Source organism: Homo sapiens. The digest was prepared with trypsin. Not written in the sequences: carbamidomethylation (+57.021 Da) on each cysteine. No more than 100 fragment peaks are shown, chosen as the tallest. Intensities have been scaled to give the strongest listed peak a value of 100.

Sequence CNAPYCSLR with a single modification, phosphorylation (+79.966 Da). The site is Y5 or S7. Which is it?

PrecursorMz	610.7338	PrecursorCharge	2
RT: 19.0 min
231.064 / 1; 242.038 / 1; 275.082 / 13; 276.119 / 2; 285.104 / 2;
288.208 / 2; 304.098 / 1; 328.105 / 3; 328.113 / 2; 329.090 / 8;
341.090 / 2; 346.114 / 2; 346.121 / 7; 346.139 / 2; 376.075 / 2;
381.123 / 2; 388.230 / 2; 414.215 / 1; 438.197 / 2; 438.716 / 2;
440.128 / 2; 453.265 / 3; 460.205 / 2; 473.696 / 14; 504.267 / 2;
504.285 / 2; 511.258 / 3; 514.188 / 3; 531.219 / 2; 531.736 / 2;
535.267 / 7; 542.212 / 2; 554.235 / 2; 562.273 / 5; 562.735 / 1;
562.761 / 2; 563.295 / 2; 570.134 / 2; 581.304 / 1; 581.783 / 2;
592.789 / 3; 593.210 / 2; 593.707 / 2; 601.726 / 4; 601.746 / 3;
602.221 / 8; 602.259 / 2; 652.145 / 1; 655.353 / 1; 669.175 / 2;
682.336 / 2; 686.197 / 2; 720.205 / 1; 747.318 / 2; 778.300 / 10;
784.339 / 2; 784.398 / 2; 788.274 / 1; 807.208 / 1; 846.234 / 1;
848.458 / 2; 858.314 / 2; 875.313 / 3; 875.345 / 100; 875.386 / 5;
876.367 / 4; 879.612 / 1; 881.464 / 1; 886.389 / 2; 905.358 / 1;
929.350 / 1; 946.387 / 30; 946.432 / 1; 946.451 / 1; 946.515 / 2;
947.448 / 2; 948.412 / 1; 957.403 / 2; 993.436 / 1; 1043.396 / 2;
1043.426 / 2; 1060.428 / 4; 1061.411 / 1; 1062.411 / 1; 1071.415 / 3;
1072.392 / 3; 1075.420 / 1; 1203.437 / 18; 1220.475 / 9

y4 at 535.267, b5 at 686.197 and b6 at 846.234: consistent with Y5, not with S7. The site of modification is Y5; the peptide is CNAPY[Phospho]CSLR.

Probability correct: 0.99
Fragment ions: y2 at 288.208, y4 at 535.267, y5 at 778.300, y6 at 875.345, y7 at 946.387, y7++ at 473.696, y8 at 1060.428, b2 at 275.082, b3 at 346.121, b5 at 686.197, b6 at 846.234, y6-NH3 at 858.314, y7-NH3 at 929.350, y8-NH3 at 1043.396, b3-H2O at 328.105, b3-NH3 at 329.090, b5-NH3 at 669.175, precursor-H2O++ at 601.726, precursor-NH3++ at 602.221, internal PY[Phospho] at 341.090